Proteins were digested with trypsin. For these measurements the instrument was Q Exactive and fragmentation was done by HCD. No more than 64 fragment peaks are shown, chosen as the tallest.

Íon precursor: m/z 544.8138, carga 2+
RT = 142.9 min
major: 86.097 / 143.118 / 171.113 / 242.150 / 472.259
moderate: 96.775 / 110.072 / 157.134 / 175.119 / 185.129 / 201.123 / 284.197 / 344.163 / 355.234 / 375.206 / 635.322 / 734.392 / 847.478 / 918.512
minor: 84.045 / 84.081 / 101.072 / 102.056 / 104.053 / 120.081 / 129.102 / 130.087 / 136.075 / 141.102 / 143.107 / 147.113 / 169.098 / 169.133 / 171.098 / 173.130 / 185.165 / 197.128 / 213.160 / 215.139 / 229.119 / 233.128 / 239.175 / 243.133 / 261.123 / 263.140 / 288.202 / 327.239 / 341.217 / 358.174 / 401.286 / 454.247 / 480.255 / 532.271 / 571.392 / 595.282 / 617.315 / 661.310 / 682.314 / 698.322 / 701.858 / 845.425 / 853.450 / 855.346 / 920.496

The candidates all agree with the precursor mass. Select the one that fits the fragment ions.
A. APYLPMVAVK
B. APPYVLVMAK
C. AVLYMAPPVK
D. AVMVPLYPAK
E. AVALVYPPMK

AVALVYPPMK, choice E. How many b and y ions does each candidate match? 2 for A, 2 for B, 4 for C, 3 for D and 10 for E.

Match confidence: 0.99
Explained peaks:
ion	m/z
y4	472.259
a2	143.118
b2	171.113
imm(L/I)	86.097
b3	242.150
y5	635.322
y8	918.512
y6	734.392
int(AL-28)	157.134
y7	847.478
int(AL)	185.129
y3	375.206
b4	355.234
int(VAL)	284.197
imm(Y)	136.075
a4	327.239
int(LV-28)	185.165
y1-18	129.102
y4-18	454.247
y1	147.113
y1-17	130.087
int(YP)	261.123
imm(K-17)	84.081
int(VY)	263.140
int(YP-28)	233.128
int(LV)	213.160
imm(M)	104.053
int(YPP)	358.174